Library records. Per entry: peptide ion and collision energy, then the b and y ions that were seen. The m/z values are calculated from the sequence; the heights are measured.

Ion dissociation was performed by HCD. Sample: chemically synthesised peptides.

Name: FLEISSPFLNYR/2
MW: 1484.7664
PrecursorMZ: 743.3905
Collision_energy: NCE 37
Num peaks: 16
175.119 10 y1
261.160 65 b2
338.182 5 y2
390.202 31 b3
405.219 4 y6^2
452.225 7 y3
503.286 1 b4
565.309 7 y4
590.318 1 b5
712.378 5 y5
809.430 61 y6
896.462 36 y7
983.495 100 y8
1096.579 39 y9
1225.621 43 y10
1338.705 2 y11

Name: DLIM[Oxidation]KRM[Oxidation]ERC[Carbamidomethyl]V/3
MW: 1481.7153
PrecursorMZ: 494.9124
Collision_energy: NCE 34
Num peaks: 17
118.086 15 y1
229.118 63 b2
278.117 3 y2
342.202 7 b3
387.221 3 b6^2
433.702 11 y6^2
434.218 8 y3
489.238 15 b4
497.750 24 y7^2
525.260 1 b8^2
563.261 5 y4
571.267 55 y8^2
617.333 1 b5
627.809 100 y9^2
684.351 4 y10^2
710.296 2 y5
773.434 1 b6

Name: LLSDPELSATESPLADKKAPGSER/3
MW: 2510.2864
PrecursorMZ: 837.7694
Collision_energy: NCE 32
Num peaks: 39
175.119 21 y1
227.175 68 b2
314.207 10 b3
372.704 2 y7^2
391.194 3 y3
429.234 17 b4
436.751 8 y8^2
448.215 3 y4
529.783 5 y10^2
545.268 67 y5
616.305 43 y6
634.852 22 y12^2
655.330 9 b6
678.367 25 y13^2
742.889 13 y14^2
744.400 26 y7
768.414 5 b7
793.413 34 y15^2
828.931 32 y16^2
855.446 4 b8
872.447 100 y17^2
928.989 50 y18^2
987.522 13 y9
993.511 15 y19^2
1032.547 2 b20^2
1042.037 95 y20^2
1058.559 11 y10
1099.550 9 y21^2
1143.066 31 y22^2
1156.573 2 b11
1171.643 6 y11
1199.608 6 y23^2
1268.696 36 y12
1355.728 19 y13
1484.770 7 y14
1585.818 7 y15
1656.855 2 y16
1743.887 5 y17
1856.971 2 y18

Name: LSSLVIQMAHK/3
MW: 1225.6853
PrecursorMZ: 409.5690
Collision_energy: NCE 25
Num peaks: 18
147.113 33 y1
201.123 85 b2
284.172 19 y2
288.155 37 b3
307.658 4 y5^2
355.209 15 y3
364.200 14 y6^2
401.239 8 b4
413.734 39 y7^2
470.276 25 y8^2
486.249 34 y4
500.308 17 b5
513.792 54 y9^2
557.308 80 y10^2
614.308 57 y5
727.392 100 y6
826.460 55 y7
939.544 8 y8

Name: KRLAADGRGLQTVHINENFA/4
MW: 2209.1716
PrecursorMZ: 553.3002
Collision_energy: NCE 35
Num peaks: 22
237.123 36 y2
270.684 1 b5^2
285.203 3 b2
328.198 2 b6^2
389.563 5 b11^3
423.246 2 b12^3
434.759 3 b8^2
501.955 73 b14^3
539.650 15 b15^3
577.664 80 b16^3
583.841 6 b11^2
620.678 99 b17^3
634.365 11 b12^2
655.389 38 b6
658.692 100 b18^3
683.899 57 b13^2
707.715 6 b19^3
712.410 4 b7
752.429 53 b14^2
808.971 18 b15^2
865.992 3 b16^2
987.535 2 b18^2

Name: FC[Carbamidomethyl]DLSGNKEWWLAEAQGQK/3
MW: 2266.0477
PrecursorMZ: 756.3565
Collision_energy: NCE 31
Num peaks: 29
147.113 16 y1
275.171 3 y2
308.106 37 b2
332.193 25 y3
423.133 52 b3
460.251 14 y4
531.289 37 y5
536.217 5 b4
619.269 4 b10^2
623.249 1 b5
660.331 35 y6
712.309 4 b11^2
731.368 100 y7
737.378 4 y12^2
794.399 1 y13^2
822.910 6 y14^2
844.452 65 y8
866.426 20 y15^2
922.409 2 b8
922.968 8 y16^2
980.482 28 y17^2
1030.532 29 y9
1051.451 12 b9
1060.497 8 y18^2
1060.978 9 b18^2
1216.611 15 y10
1237.531 13 b10
1345.654 9 y11
1423.610 5 b11

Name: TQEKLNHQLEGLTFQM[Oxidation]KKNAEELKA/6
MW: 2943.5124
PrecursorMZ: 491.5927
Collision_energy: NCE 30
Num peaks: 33
218.150 58 y2
230.114 41 b2
331.234 28 y3
359.156 10 b3
387.703 6 y7^2
393.213 7 y10^3
407.879 7 b10^3
426.222 31 b7^2
451.751 7 y8^2
460.277 34 y4
484.922 36 y12^3
487.251 10 b4
490.251 73 b8^2
498.263 9 b13^3
515.798 15 y9^2
518.605 100 y13^3
546.793 18 b9^2
547.286 19 b14^3
556.299 24 y14^3
575.306 72 y15^3
589.316 66 y10^2
589.319 66 y5
611.315 17 b10^2
618.321 16 y16^3
639.826 44 b11^2
653.345 36 y11^2
660.356 14 y6
696.367 15 b12^2
726.879 56 y12^2
777.403 91 y13^2
851.437 15 b7
862.456 16 y15^2
902.494 12 y8

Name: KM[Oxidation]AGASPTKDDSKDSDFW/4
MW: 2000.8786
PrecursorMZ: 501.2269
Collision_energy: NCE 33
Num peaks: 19
205.097 77 y1
276.138 2 b2
352.166 2 y2
404.196 8 b4
475.233 5 b5
483.561 2 b14^3
502.247 100 b10^2
512.572 4 b15^3
550.914 5 b16^3
559.761 3 b11^2
562.265 6 b6
599.937 2 b17^3
603.277 2 b12^2
659.318 1 b7
667.324 2 b13^2
720.818 1 y12^2
724.838 2 b14^2
760.366 2 b8
768.354 2 b15^2

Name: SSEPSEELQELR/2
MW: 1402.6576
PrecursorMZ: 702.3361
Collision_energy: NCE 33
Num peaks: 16
175.071 9 b2
175.119 10 y1
288.203 17 y2
304.114 2 b3
401.167 1 b4
417.246 13 y3
545.304 22 y4
550.783 73 y9^2
617.241 1 b6
658.388 26 y5
746.284 1 b7
787.431 31 y6
916.473 26 y7
1003.505 45 y8
1100.558 100 y9
1229.601 4 y10

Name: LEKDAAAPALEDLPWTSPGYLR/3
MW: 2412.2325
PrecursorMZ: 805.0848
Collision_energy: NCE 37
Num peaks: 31
175.119 15 y1
243.134 11 b2
288.203 4 y2
303.174 4 y5^2
350.187 1 b7^2
371.229 1 b3
397.214 2 y7^2
398.714 4 b8^2
434.232 5 b9^2
451.266 2 y3
486.256 5 b4
490.774 1 b10^2
508.288 3 y4
538.780 4 y9^2
557.293 7 b5
605.341 37 y5
628.330 9 b6
669.351 1 b13^2
692.373 32 y6
699.367 25 b7
793.420 57 y7
796.420 3 b8
867.457 19 b9
979.500 30 y8
1076.552 100 y9
1109.584 1 b11
1189.636 6 y10
1224.611 5 b12
1304.663 4 y11
1337.695 1 b13
1433.706 2 y12

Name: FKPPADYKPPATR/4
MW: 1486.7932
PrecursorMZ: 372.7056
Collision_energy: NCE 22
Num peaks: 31
175.119 7 y1
222.632 3 y4^2
235.642 5 b4^2
271.158 52 y5^2
271.160 52 b5^2
276.167 21 y2
276.171 21 b2
278.161 2 y7^3
316.503 3 y8^3
316.504 3 b8^3
328.674 7 b6^2
335.206 17 y6^2
347.204 12 y3
348.855 6 b9^3
372.533 12 y10^3
404.884 41 y11^3
404.885 41 b11^3
416.737 25 y7^2
444.257 29 y4
447.582 44 y12^3
470.276 4 b4
474.251 67 y8^2
474.253 67 b8^2
509.769 28 y9^2
522.779 3 b9^2
541.309 100 y5
541.313 100 b5
558.296 17 y10^2
606.822 11 y11^2
606.824 11 b11^2
669.404 2 y6

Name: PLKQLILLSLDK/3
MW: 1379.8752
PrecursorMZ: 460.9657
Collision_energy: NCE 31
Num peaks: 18
147.113 19 y1
211.144 9 b2
262.140 35 y2
290.694 23 b5^2
339.239 11 b3
347.237 27 b6^2
375.224 20 y3
403.779 8 b7^2
462.256 100 y4
467.298 15 b4
575.340 82 y5
580.382 39 b5
585.876 5 y10^2
642.419 4 y11^2
688.424 100 y6
693.466 32 b6
801.508 13 y7
806.550 14 b7